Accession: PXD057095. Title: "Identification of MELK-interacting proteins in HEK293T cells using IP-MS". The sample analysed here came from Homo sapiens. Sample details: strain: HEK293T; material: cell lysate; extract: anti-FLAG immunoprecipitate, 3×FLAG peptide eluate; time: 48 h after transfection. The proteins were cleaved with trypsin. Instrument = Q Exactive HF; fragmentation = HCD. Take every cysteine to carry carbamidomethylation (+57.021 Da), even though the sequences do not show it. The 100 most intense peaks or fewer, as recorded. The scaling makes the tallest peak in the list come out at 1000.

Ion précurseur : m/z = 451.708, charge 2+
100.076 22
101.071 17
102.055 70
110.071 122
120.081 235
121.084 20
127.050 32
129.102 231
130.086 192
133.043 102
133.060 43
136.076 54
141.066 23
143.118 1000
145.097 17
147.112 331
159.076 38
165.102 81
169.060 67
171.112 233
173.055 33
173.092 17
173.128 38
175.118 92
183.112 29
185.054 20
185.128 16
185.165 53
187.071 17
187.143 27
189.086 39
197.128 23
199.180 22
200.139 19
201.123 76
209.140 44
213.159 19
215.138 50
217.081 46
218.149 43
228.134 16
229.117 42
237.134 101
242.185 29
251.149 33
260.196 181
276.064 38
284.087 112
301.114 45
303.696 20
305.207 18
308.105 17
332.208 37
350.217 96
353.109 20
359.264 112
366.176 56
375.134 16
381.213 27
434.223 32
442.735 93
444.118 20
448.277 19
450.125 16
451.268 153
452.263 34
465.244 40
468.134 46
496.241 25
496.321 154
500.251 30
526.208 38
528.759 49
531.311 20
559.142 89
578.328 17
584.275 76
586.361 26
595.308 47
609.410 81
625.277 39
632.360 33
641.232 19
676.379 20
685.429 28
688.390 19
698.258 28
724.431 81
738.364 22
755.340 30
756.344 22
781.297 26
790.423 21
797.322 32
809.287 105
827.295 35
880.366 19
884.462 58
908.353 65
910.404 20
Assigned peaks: immonium F = 120.08; immonium F isotope = 121.08; y1-H2O+ = 129.10; y1-NH3+ = 130.09; immonium C(cam) = 133.04; immonium Y = 136.08; y1+ = 147.11; y2-H2O+ = 200.14; y2-NH3+ = 201.12; y2+ = 218.15; b2+ = 308.11; y3+ = 381.21; y4+ = 496.24; y5+ = 595.31; y6+ = 755.34; y6+ isotope = 756.34
Peptide candidates:
  FCVDYAK 99%
Modifications: only the fixed ones
Elemental formula: C41H59N9O12S
Calculated mass: 901.4004 Da
Share of listed intensity explained: 23%
Bonds covered: 6 of 6
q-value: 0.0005
Protein match: DNA ligase 3 (LIG3, P49916)
Residues: 93-99
Organism: Homo sapiens
Neutral mass: 901.401 Da
Order not shown by the fragments: none